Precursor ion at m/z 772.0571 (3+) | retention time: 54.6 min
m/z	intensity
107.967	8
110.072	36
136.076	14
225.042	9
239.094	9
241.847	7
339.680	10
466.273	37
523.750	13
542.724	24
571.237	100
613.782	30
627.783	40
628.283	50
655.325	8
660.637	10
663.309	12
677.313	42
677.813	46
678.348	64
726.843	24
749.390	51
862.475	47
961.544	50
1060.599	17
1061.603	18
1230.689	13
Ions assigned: 571.237 b11(2+), 678.348 y6, 749.390 y7, 628.283 b12(2+) isotope, 961.544 y9, 862.475 y8, 677.813 b13(2+) isotope, 677.313 b13(2+), 627.783 b12(2+), 466.273 y4, 110.072 Imm-H, 542.724 b10(2+), 726.843 b14(2+), 1061.603 y10 isotope, 1060.599 y10, 136.076 Imm-Y, 339.680 y6(2+)
Best candidate: SGYHQSASEHGLVVIAPDTSPR[Label:13C(6)]
Certainty: probable, 90%
Bonds covered: 8 of 21
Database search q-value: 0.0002
Stretches of unproven order: S1-H10, P17-D18, T19-R22

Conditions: Origin (species): Homo sapiens. Recorded for this sample: strain: SNU-1; material: cells; health: stomach cancer; fraction: fraction 7. The peptides come from proteins digested with trypsin. The fragmentation method was HCD, and the measurements were made on Q Exactive.